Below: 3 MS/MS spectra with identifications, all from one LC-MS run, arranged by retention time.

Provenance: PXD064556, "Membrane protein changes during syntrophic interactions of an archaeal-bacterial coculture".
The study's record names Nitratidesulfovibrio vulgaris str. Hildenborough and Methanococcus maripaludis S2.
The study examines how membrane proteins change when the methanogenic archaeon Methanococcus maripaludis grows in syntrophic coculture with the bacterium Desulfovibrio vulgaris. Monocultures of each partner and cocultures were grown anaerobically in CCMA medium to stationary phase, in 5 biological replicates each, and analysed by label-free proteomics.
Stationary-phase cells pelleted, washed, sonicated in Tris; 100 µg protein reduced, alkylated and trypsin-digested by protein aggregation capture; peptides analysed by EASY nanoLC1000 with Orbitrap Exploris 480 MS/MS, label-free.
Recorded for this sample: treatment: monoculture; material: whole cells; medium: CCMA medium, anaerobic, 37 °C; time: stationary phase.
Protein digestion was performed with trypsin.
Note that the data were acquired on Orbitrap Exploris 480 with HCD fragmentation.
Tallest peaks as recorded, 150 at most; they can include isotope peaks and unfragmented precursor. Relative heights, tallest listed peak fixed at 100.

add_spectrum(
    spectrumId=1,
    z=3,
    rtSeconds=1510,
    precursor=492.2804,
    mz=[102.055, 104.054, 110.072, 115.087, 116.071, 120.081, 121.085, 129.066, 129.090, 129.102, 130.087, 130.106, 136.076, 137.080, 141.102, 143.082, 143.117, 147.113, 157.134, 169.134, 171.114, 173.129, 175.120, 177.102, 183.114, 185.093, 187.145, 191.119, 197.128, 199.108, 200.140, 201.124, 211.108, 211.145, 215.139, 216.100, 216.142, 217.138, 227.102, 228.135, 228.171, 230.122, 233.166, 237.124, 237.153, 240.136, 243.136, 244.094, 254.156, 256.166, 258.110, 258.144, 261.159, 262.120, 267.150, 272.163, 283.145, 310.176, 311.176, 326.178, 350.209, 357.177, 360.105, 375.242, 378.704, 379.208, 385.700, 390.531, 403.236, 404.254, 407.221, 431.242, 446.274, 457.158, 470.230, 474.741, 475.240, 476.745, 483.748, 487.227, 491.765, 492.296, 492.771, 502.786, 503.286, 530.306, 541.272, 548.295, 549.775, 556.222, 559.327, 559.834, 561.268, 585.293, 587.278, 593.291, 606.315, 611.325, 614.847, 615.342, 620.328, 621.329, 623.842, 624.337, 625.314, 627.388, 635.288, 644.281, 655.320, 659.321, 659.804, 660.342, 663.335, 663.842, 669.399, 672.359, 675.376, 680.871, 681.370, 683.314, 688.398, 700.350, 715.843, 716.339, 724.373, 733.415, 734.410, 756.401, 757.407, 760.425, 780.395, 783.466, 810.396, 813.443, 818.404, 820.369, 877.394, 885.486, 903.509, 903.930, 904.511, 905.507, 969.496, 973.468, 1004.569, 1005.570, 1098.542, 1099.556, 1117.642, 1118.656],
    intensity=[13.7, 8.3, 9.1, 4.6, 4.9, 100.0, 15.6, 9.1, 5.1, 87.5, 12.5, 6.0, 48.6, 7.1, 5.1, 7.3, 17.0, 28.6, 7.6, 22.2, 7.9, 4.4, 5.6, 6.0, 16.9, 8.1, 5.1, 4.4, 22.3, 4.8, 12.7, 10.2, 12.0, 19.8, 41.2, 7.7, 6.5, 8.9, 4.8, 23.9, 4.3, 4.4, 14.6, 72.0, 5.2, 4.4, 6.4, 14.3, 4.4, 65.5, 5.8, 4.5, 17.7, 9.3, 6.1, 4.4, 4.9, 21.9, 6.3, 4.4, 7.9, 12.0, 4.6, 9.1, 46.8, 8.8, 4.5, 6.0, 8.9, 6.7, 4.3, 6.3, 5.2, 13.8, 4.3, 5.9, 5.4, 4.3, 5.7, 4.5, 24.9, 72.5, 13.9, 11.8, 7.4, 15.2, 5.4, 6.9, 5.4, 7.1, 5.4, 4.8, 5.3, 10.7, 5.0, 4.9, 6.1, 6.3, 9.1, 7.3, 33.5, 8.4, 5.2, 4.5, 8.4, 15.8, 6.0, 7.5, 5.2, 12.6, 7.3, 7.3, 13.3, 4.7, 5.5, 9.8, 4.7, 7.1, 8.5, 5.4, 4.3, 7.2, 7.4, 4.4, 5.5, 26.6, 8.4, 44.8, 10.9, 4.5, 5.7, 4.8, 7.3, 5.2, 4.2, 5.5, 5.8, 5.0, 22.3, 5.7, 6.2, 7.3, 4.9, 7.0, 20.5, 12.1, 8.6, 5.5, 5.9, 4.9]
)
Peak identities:
mz,ion
147.113,y1 +K
404.254,y3 +KE
267.150,y4++ +E
620.328,y5 +S
733.415,y6 +I
903.509,y8 +GL
1004.569,y9 +T
502.786,y9++
1117.642,y10 +L
559.327,y10++
623.842,y11++ +E
680.871,y12++ +N
228.135,b2 +IN
357.177,b3 +E
129.102,y1-H2O
130.087,y1-NH3
258.144,y2-H2O
614.847,y11-H2O++
672.359,y12-NH3++
211.108,b2-NH3
200.140,a2
102.055,immonium E
130.106,y1-H2O 13C
503.286,y9++ 13C
559.834,y10++ 13C
621.329,y5 13C
681.370,y12++ 13C
904.511,y8 13C
1005.570,y9 13C
ID: INELTGLISEKEK isolated at M+1 (0.99)
Modifications: none | Chemical formula: C64H112N16O23 | Monoisotopic mass: 1472.8086 Da | Backbone bonds with an ion: 10 of 12 | Source protein: Conserved hypothetical Archael protein (MMP0402, Q6M069) | Organism: Methanococcus maripaludis | Neutral mass: 1473.819 Da (M+1 peak)

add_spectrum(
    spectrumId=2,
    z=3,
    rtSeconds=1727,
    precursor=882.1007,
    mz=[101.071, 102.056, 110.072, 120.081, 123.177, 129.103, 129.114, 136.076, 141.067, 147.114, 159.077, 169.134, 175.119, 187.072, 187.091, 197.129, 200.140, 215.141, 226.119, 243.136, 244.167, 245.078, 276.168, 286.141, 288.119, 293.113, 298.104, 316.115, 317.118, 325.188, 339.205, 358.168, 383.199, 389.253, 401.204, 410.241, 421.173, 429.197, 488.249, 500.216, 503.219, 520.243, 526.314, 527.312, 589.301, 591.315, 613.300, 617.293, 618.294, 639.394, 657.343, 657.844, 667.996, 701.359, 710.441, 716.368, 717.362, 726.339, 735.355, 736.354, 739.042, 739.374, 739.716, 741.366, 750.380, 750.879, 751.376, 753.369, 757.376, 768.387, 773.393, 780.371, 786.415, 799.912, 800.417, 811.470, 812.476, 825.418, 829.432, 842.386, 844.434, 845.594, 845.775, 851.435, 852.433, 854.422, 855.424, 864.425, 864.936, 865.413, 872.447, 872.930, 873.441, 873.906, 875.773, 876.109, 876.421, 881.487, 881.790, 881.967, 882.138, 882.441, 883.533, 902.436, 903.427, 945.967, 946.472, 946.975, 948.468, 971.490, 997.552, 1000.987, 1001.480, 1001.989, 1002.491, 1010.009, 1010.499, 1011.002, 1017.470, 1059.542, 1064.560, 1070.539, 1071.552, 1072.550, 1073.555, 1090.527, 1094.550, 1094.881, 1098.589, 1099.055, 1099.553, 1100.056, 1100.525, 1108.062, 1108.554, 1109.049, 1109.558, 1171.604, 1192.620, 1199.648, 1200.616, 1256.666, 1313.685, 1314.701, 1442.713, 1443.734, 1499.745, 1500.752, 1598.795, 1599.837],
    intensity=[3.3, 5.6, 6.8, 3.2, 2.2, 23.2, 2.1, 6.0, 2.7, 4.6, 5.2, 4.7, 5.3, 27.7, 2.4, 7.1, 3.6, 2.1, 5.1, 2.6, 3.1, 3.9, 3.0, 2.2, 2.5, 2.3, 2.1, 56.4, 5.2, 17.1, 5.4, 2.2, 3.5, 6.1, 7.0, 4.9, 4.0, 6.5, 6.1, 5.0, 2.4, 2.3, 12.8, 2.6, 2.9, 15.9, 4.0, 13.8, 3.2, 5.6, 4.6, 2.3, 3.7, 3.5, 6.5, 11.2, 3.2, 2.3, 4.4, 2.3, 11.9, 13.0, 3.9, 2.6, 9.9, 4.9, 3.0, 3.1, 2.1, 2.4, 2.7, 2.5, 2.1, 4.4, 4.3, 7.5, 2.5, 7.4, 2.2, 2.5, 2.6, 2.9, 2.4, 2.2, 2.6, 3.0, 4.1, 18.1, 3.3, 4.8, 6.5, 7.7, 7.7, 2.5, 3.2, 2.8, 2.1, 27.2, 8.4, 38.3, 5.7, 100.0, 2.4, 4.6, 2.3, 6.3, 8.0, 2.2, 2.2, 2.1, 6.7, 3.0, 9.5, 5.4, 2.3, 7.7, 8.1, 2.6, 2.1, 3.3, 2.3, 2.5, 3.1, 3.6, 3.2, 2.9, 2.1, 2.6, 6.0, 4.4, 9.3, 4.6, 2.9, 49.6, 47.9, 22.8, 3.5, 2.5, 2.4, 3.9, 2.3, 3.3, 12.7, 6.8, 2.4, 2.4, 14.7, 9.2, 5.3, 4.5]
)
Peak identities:
mz,ion
175.119,y1 +R
276.168,y2 +T
389.253,y3 +L
526.314,y4 +H
639.394,y5 +I
710.441,y6 +A
811.470,y7 +T
997.552,y9 +DA
1098.589,y10 +T
1199.648,y11 +T
1256.666,y12 +G
1313.685,y13 +G
657.343,y13++
1442.713,y14 +E
1499.745,y15 +G
750.380,y15++
1598.795,y16 +V
799.912,y16++
864.425,y17++ +E
945.967,y18++ +Y
1010.009,y19++ +Q
1059.542,y20++ +V
1108.062,y21++ +P
187.072,b2 +AD
316.115,b3 +E
429.197,b4 +I
753.369,b7 +PVQ
591.315,y11-H2O++
741.366,y15-H2O++
855.424,y17-H2O++
1000.987,y19-H2O++
1001.480,y19-NH3++
1099.055,y21-H2O++
1099.553,y21-NH3++
298.104,b3-H2O
735.355,b7-H2O
159.077,a2
288.119,a3
401.204,a4
875.773,p-H2O+++
169.134,internal PV-CO
197.129,internal PV
215.141,internal LT
243.136,internal EI
245.078,internal DE
286.141,internal EVG
293.113,internal YE
325.188,internal PVQ
421.173,internal QYE
488.249,internal PVQY
520.243,internal VQYE
617.293,internal PVQYE
716.368,internal PVQYEV
101.071,immonium Q
102.056,immonium E
110.072,immonium H
129.114,immonium R
136.076,immonium Y
317.118,b3 13C
618.294,internal PVQYE 13C
657.844,y13++ 13C
736.354,b7-H2O 13C
750.879,y15++ 13C
751.376,y15++ 13C2
800.417,y16++ 13C
812.476,y7 13C
876.109,p-H2O+++ 13C
946.472,y18++ 13C
946.975,y18++ 13C2
1001.989,y19-NH3++ 13C
1002.491,y19-NH3++ 13C2
1100.056,y21-NH3++ 13C
1108.554,y21++ 13C
1109.049,y21++ 13C2
1109.558,y21++ 13C3
1500.752,y15 13C
ID: ADEIPVQYEVGEGGTTDATAIHLTR isolated at M+1 (0.98)
Modifications: none | Chemical formula: C113H179N31O42 | Monoisotopic mass: 2642.2824 Da | Backbone bonds with an ion: 22 of 24 | Source protein: Endoglucanase (MMP1116, Q6LY75) | Organism: Methanococcus maripaludis | Neutral mass: 2643.280 Da (M+1 peak)

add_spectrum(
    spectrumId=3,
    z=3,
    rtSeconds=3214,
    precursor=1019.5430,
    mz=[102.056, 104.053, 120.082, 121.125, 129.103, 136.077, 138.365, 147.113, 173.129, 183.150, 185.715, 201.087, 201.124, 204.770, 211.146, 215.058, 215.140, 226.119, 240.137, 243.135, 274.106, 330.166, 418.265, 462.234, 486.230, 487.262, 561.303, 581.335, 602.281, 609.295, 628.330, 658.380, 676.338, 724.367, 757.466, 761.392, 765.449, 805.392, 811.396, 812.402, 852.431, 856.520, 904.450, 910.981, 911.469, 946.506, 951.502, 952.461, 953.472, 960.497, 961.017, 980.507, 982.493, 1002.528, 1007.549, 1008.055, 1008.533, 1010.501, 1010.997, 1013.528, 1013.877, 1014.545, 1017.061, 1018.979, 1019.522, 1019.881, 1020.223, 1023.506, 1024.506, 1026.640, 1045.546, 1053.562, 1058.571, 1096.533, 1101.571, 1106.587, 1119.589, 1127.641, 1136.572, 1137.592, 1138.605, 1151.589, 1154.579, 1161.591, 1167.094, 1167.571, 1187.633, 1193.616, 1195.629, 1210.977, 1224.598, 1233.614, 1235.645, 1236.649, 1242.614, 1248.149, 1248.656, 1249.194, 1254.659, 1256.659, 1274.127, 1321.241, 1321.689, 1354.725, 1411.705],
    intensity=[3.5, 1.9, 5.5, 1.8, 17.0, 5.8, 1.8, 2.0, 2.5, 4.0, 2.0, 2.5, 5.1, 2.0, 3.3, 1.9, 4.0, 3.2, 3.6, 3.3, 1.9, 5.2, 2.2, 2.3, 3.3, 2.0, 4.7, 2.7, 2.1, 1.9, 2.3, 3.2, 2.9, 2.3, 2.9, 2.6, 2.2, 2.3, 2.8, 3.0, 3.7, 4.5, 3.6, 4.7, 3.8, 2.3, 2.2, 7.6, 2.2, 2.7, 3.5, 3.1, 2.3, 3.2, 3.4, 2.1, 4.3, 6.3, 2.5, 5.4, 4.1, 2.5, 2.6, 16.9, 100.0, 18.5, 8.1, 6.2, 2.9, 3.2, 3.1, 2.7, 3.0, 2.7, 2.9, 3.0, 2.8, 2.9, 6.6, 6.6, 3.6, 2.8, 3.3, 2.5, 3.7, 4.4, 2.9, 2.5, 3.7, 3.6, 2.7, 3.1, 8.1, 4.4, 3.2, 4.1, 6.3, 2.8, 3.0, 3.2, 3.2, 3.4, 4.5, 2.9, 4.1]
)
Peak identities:
mz,ion
676.338,y6
805.392,y7 +E
952.461,y8 +F
1023.506,y9 +A
1136.572,y10 +L
1248.149,y23++
462.234,b4
561.303,b5 +V
724.367,b6 +Y
811.396,b7 +S
1106.587,b10 +PVV
1235.645,b11 +E
761.392,b14++ +KGT
910.981,b17++ +ADI
960.497,b18++ +V
1017.061,b19++ +L
330.166,y6-NH3++
951.502,b18-H2O++
1008.533,b19-NH3++
1013.528,p-NH3+++
102.056,immonium E
104.053,immonium M
120.082,immonium F
136.077,immonium Y
812.402,b7 13C
953.472,y8 13C
1024.506,y9 13C
1236.649,b11 13C
1248.656,y23++ 13C
ID: FGEKVYSPVVEKGTADIVLAFEMLEGAR isolated at M+1 (0.90)
Modifications: none | Chemical formula: C139H219N33O42S | Monoisotopic mass: 3054.5736 Da | Backbone bonds with an ion: 13 of 27 | Source protein: Indolepyruvate oxidoreductase subunit beta 2 (iorB2, Q6LZB5) | Organism: Methanococcus maripaludis | Neutral mass: 3055.607 Da (M+1 peak)